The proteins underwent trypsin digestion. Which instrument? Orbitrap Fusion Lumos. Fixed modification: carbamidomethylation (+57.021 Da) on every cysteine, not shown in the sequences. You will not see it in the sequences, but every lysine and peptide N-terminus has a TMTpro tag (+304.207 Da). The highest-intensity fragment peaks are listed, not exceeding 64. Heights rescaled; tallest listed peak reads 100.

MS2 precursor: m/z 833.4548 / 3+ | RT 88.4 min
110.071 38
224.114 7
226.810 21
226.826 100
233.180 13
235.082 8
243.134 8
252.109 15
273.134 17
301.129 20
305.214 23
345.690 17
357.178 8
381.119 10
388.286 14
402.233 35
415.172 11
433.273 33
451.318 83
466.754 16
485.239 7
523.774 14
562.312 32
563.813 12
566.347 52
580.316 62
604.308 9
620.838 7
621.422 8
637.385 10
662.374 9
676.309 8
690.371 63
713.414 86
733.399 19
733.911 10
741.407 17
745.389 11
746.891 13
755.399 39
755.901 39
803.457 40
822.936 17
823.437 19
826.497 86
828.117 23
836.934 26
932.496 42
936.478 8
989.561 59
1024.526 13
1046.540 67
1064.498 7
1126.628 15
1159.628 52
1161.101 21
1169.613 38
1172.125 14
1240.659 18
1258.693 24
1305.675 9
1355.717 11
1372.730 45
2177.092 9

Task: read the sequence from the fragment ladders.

Precursor (3+) at m/z 833.4548: neutral mass 2497.343 Da.

Starting from water plus a proton (19.018), the y series reads from the C-terminus:
y1 451.318: +432.300 = K(+304.21)
y2 566.347: +115.029 = D
y3 713.414: +147.067 = F
y4 826.497: +113.083 = L/I
y5 989.561: +163.064 = Y
y6 1126.628: +137.067 = H
y7 1240.659: +114.031 = N
From: last y ion; to: whole peptide (MH+); difference: 1257.69 = a gap of unknown composition

b series | from N-terminus | start H+ (1.007):
b1 433.273: +432.266 = Q with the terminal +304.21
b2 562.312: +129.039 = E
b3 690.371: +128.059 = Q
b4 803.457: +113.086 = L/I
b5 932.496: +129.039 = E
b6 1046.540: +114.044 = N
b7 1159.628: +113.088 = L/I
b8 1258.693: +99.065 = V
b9 1372.730: +114.037 = N

QEQLENLVNHYLFDK, calculated mass 2497.346 Da, is the peptide that was matched. Note that the steps do not separate L from I.

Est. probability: 0.99
Fragment annotation: {"110.071": "immonium H", "224.114": "internal-NH-CO", "243.134": "internal-LE", "252.109": "internal-NH", "273.134": "internal-HY-CO", "301.129": "internal-HY", "305.214": "cleaved tag", "357.178": "internal-LEN", "415.172": "internal-NHY", "433.273": "b1", "451.318": "y1", "562.312": "b2", "563.813": "y6^2", "566.347": "y2", "620.838": "y7^2", "662.374": "a3", "690.371": "b3", "713.414": "y3", "746.891": "b10-NH3^2", "755.399": "b10^2", "755.901": "b10^2 M+1", "803.457": "b4", "826.497": "y4", "836.934": "b11^2", "932.496": "b5", "989.561": "y5", "1024.526": "b14^2", "1046.540": "b6", "1126.628": "y6", "1159.628": "b7", "1240.659": "y7", "1258.693": "b8", "1355.717": "b9-NH3", "1372.730": "b9"}